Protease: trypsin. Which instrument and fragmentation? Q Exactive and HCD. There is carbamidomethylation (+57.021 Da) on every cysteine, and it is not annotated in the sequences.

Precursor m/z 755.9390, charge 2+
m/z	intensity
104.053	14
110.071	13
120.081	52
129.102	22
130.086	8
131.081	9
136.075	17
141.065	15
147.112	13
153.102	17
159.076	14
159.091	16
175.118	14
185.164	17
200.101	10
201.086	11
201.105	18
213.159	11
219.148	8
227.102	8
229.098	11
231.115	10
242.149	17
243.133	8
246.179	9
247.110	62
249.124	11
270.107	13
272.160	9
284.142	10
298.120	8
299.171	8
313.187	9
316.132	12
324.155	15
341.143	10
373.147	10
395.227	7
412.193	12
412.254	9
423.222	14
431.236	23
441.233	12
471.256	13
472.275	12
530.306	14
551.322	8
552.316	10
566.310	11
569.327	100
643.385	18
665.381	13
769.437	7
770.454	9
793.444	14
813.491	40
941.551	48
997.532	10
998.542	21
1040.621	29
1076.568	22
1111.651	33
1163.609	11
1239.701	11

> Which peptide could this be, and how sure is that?
SALQAVQGLLVAQGR
Confidence: 99%

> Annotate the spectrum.
175.118 = y(1)+ | 431.236 = y(4)+ | 530.306 = y(5)+ | 643.385 = y(6)+ | 813.491 = y(8)+ | 941.551 = y(9)+ | 1040.621 = y(10)+ | 1111.651 = y(11)+ | 1239.701 = y(12)+ | 159.076 = b(2)+ | 272.160 = b(3)+ | 471.256 = b(5)+ | 141.065 = b(2)-H2O+ | 552.316 = b(6)-H2O+ | 131.081 = a(2)+ | 299.171 = QAV internal | 313.187 = ALQ internal | 412.254 = LQAV internal